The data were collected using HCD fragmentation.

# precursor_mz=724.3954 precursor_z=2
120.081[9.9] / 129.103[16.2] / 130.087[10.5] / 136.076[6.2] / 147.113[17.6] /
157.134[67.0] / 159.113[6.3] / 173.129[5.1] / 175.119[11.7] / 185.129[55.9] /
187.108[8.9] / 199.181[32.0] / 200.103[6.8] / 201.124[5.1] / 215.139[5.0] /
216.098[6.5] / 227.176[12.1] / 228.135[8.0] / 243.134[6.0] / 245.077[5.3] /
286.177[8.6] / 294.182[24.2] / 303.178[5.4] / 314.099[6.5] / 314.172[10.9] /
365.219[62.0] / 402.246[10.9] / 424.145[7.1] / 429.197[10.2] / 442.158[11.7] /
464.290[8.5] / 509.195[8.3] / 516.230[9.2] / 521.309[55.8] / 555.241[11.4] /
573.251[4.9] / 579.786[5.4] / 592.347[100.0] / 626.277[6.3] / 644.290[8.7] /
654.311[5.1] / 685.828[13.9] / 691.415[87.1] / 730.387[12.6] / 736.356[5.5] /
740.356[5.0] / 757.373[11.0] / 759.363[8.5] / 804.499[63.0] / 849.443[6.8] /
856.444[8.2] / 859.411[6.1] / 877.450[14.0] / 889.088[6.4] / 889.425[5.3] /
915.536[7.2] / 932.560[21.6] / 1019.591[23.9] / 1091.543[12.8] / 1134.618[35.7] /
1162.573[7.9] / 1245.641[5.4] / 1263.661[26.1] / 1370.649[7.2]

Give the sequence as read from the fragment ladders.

A neutral mass of 1446.776 Da follows from the precursor at m/z 724.3954 with charge 2+.

Start at 19.018 (water plus a proton) and follow the y series from the C-terminus:
y1 147.113: +128.095 = K
y2 294.182: +147.069 = F
y3 365.219: +71.037 = A
y4 464.290: +99.071 = V
y5 521.309: +57.019 = G
y6 592.347: +71.038 = A
y7 691.415: +99.068 = V
y8 804.499: +113.084 = L/I
y9 932.560: +128.061 = Q
y10 1019.591: +87.031 = S
y11 1134.618: +115.027 = D
y12 1263.661: +129.043 = E
Delta (MH+ - last y): 184.12 = a gap that fits A + L/I (order open)

b ions in order from the N-terminus, measured from a proton (1.007):
b2 185.129: +184.122 = a gap that fits A + L/I (order open)
b3 314.172: +129.043 = E
b4 429.197: +115.025 = D
b5 516.230: +87.033 = S
b6 644.290: +128.060 = Q
b7 757.373: +113.083 = L/I
b8 856.444: +99.071 = V

What the steps support is <184.122>EDSQLVAGVAFK; they leave the rest open. Any L could be I.

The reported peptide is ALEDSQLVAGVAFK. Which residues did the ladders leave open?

The gap of 184.122 is AL, calculated 184.121.
Whole peptide: calculated 1446.772 Da, measured 1446.776.

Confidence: 99%
Peaks accounted for: {"120.08": "Imm-F", "129.10": "y1-H2O", "130.09": "y1-NH3", "147.11": "y1", "157.13": "a2", "185.13": "b2", "215.14": "int(LE-CO)", "216.10": "int(SQ)", "228.14": "int(VAG)", "243.13": "int(LE)", "245.08": "int(ED)", "286.18": "a3", "294.18": "y2", "314.17": "b3", "365.22": "y3", "429.20": "b4", "464.29": "y4", "516.23": "b5", "521.31": "y5", "592.35": "y6", "626.28": "b6-H2O", "644.29": "b6", "691.42": "y7", "757.37": "b7", "804.50": "y8", "856.44": "b8", "915.54": "y9-NH3", "932.56": "y9", "1019.59": "y10", "1134.62": "y11", "1245.64": "y12-H2O", "1263.66": "y12"}